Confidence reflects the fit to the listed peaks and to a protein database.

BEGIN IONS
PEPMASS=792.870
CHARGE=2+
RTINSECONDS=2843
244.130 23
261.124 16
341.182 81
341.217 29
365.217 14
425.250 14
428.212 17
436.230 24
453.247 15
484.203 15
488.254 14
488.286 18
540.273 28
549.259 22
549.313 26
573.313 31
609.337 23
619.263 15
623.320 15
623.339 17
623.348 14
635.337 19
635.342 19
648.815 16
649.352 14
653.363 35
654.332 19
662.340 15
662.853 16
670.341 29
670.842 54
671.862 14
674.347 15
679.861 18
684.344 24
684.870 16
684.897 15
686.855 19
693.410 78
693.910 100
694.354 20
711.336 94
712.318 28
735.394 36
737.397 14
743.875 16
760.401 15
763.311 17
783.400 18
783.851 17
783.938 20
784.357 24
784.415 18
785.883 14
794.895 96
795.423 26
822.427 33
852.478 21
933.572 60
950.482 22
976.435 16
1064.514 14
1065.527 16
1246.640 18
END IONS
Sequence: YPMENQSWINFR
Reliability: confident
Modifications: none
Elemental formula: C72H101N19O20S
Intensity explained: 20%
Cleavages seen: 8 of 11
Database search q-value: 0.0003
Matched peaks: 261.124: b2, 436.230: y3, 549.313: y4, 711.336: y11++, 735.394: y5, 763.311: b6, 783.851: precursor-H2O++, 784.357: precursor-NH3++, 822.427: y6, 950.482: y7, 1064.514: y8, 1065.527: y8 M+1

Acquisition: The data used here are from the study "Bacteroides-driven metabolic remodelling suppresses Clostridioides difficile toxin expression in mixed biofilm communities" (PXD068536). Derived from Phocaeicola dorei CL02T00C15. Sample details: strain: CL02T00C15; medium: SAB+ broth. The enzyme used for digestion was trypsin. MS instrument: timsTOF Pro.